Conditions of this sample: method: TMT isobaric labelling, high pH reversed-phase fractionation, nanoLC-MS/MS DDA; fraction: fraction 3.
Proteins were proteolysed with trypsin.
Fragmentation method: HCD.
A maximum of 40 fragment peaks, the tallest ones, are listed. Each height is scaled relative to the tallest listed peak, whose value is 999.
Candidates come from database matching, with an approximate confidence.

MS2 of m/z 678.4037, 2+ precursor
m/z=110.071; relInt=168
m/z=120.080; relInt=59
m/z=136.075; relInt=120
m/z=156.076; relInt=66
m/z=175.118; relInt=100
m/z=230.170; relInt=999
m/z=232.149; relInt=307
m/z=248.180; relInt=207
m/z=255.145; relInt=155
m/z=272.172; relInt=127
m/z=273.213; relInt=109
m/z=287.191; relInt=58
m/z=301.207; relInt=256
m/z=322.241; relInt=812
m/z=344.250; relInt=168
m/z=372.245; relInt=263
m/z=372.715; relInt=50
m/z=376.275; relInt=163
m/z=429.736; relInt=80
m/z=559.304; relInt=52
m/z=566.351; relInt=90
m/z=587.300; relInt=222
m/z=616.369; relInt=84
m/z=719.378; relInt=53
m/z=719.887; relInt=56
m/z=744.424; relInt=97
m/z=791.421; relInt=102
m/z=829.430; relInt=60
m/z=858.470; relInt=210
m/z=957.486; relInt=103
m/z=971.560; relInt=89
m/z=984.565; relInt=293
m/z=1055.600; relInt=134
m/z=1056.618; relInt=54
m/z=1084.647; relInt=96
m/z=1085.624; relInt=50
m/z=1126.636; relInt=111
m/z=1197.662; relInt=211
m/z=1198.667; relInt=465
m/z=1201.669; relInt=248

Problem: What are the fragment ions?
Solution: 120.080 is F immonium, 175.118 is y1, 230.170 is intact tag, 255.145 is y2-17, 272.172 is y2, 273.213 is a1, 301.207 is b1, 344.250 is a2, 372.245 is b2, 616.369 is b4, 744.424 is b5, 858.470 is b6, 971.560 is b7, 984.565 is y8, 1055.600 is y9

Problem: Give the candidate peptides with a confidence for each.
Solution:
1. [TMT6plex]-AAPFQNILPR (high, 99%)